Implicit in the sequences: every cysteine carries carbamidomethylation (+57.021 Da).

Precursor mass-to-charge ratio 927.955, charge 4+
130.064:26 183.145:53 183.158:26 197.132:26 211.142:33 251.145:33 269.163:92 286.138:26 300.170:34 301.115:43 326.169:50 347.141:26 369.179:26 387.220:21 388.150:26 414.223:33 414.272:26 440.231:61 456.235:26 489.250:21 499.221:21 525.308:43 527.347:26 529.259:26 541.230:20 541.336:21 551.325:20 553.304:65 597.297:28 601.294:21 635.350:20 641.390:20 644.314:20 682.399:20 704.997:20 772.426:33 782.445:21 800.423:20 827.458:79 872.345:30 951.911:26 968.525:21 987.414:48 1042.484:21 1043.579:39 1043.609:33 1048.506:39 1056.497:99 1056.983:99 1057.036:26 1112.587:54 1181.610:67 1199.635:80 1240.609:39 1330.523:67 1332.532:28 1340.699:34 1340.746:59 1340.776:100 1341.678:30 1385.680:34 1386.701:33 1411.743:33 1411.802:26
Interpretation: KVVSLNGELGDSWIVPLDNLTKDDLDEEEDTHL - probable
Modified residues: none; Chemical formula: C161H254N40O60; Theoretical neutral mass: 3707.8054 Da; Backbone bonds with an ion: 10 of 32; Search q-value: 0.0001; Protein match: Podocalyxin (PODXL, O00592); Protein positions: 526-558; Precursor neutral mass: 3707.791 Da; Order taken from the database: K1-S4, G7-E8, L9-D11, I14-V15, P16-K22, D23-T31, H32-L33
Peak assignments:
130.064 26 n/a
183.145 53 n/a
183.158 26 n/a
197.132 26 n/a
211.142 33 b2-NH3
251.145 33 n/a
269.163 92 y2
286.138 26 int LGD
300.170 34 n/a
301.115 43 int NGE
326.169 50 int PLD
347.141 26 n/a
369.179 26 n/a
387.220 21 n/a
388.150 26 n/a
414.223 33 n/a
414.272 26 b4
440.231 61 n/a
456.235 26 n/a
489.250 21 n/a
499.221 21 n/a
525.308 43 n/a
527.347 26 b5
529.259 26 n/a
541.230 20 n/a
541.336 21 n/a
551.325 20 n/a
553.304 65 n/a
597.297 28 n/a
601.294 21 n/a
635.350 20 n/a
641.390 20 b6
644.314 20 n/a
682.399 20 n/a
704.997 20 n/a
772.426 33 n/a
782.445 21 n/a
800.423 20 n/a
827.458 79 b8
872.345 30 n/a
951.911 26 n/a
968.525 21 n/a
987.414 48 n/a
1042.484 21 n/a
1043.579 39 n/a
1043.609 33 n/a
1048.506 39 n/a
1056.497 99 y18(2+)
1056.983 99 n/a
1057.036 26 n/a
1112.587 54 b11
1181.610 67 b12-H2O
1199.635 80 b12
1240.609 39 n/a
1330.523 67 y11
1332.532 28 n/a
1340.699 34 n/a
1340.746 59 n/a
1340.776 100 n/a
1341.678 30 n/a
1385.680 34 b13
1386.701 33 n/a
1411.743 33 n/a
1411.802 26 n/a

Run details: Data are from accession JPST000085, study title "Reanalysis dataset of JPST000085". Organism of origin: Homo sapiens. Conditions of this sample: strain: 585A1 induced pluripotent stem cell line; material: cells. The proteins were cleaved with trypsin. MS instrument: TripleTOF 5600.